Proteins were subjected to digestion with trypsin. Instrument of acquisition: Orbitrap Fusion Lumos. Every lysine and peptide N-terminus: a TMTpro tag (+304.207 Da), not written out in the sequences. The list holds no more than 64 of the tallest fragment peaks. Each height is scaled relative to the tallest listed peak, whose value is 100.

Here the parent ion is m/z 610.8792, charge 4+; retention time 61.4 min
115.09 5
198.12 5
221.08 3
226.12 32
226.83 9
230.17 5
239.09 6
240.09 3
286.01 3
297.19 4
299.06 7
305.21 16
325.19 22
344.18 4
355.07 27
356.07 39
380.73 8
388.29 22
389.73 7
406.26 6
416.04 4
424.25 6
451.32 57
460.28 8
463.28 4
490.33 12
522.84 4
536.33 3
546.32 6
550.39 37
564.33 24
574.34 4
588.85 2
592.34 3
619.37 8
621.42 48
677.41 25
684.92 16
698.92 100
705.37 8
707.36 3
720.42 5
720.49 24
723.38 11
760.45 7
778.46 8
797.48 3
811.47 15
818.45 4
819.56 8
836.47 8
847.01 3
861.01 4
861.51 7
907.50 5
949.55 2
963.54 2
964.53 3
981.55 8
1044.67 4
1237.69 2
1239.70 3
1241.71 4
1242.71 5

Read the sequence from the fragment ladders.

The precursor has m/z 610.8792 and charge 4+, which gives a neutral mass of 2439.488 Da.

y series (read from the C-terminus; start 19.018, water plus a proton):
y1 451.32: +432.30 = K(+304.21)
y2 550.39: +99.07 = V
y3 621.42: +71.03 = A
y4 720.49: +99.07 = V
y5 819.56: +99.07 = V
y7 1044.67: +225.11 = a gap that fits P + Q (order open)
From the last y ion to the whole peptide (MH+): 1395.82 = a gap, not read here

Take a proton (1.007) as the start and read the b series from the N-terminus:
b1 406.26: +405.25 = T with the terminal +304.21
b2 463.28: +57.02 = G
b3 564.33: +101.05 = T
b4 677.41: +113.08 = L/I
b5 778.46: +101.05 = T
b6 907.50: +129.04 = E
b7 964.53: +57.03 = G

b 964.53 plus y 1044.67 differs from the neutral mass plus two protons by 432.30 = K(+304.21)

The steps fix TGTLTEGK[225.11 Da]VVAVK, where a mass stands for residues that they leave open. L stands for leucine or isoleucine, which have the same mass.

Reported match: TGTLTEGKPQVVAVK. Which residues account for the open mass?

Gap 225.11 -> PQ (225.111)
Calculated mass 2439.488 Da; observed 2439.488 Da.

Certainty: secure
Explained peaks: y1 = 451.32, y2 = 550.39, y3 = 621.42, y4 = 720.49, y5 = 819.56, y7 = 1044.67, y7++ = 522.84, b1 = 406.26, b2 = 463.28, b3 = 564.33, b4 = 677.41, b5 = 778.46, b6 = 907.50, b7 = 964.53, b8++ = 698.92, b10++ = 811.47, b11++ = 861.01, b3-H2O = 546.32, b5-H2O = 760.45, a3 = 536.33, int. PQ-CO = 198.12, int. PQ = 226.12, int. PQV = 325.19, int. PQVV = 424.25, int. GK = 490.33, int. EGK = 619.37, int. TEGK = 720.42, tag ion = 305.21, b11++ iso1 = 861.51